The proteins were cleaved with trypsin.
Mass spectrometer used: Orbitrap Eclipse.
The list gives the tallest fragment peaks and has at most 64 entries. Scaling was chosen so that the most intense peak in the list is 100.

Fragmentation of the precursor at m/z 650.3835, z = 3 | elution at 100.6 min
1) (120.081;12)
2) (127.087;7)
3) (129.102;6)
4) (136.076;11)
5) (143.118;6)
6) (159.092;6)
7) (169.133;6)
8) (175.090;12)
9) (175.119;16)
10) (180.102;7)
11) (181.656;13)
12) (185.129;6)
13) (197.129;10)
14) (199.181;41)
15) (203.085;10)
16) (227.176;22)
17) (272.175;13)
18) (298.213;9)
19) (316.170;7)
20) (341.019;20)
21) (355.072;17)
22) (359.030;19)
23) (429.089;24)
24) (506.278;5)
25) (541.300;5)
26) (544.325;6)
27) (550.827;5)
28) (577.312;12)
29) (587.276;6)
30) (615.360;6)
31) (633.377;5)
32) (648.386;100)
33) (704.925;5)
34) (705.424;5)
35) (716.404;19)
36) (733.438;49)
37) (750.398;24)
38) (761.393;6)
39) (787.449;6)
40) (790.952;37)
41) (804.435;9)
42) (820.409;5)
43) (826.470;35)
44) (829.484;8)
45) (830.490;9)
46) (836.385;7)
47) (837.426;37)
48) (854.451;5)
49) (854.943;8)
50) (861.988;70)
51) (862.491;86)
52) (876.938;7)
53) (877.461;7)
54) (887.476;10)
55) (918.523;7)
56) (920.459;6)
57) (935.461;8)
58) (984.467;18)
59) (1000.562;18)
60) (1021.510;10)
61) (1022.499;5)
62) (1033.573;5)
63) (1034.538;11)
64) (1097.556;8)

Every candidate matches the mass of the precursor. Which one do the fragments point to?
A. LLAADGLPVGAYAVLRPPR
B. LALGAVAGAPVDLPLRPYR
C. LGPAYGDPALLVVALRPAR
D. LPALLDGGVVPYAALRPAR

Result: A, LLAADGLPVGAYAVLRPPR. How many b and y ions match? 11 for A, 5 for B, 2 for C and 2 for D.

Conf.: secure, 99%
Ion assignments: 175.119: y1, 272.175: y2, 648.386: y12 2+, 704.925: y13 2+, 733.438: y14 2+, 826.470: y16 2+, 861.988: y17 2+, 918.523: y18 2+, 227.176: b2, 298.213: b3, 541.300: b6, 830.490: b17-H2O 2+, 199.181: a2, 169.133: int PV-CO, 185.129: int LA, 197.129: int PV, 136.076: immonium Y, 705.424: y13 2+ isotope, 862.491: y17 2+ isotope
Probably co-isolated: DKDQSYVLAVLTAQQLR, 3+, precursor 650.02. Ions: 544.325: y4, 615.360: y5, 716.404: y6, 836.385: b7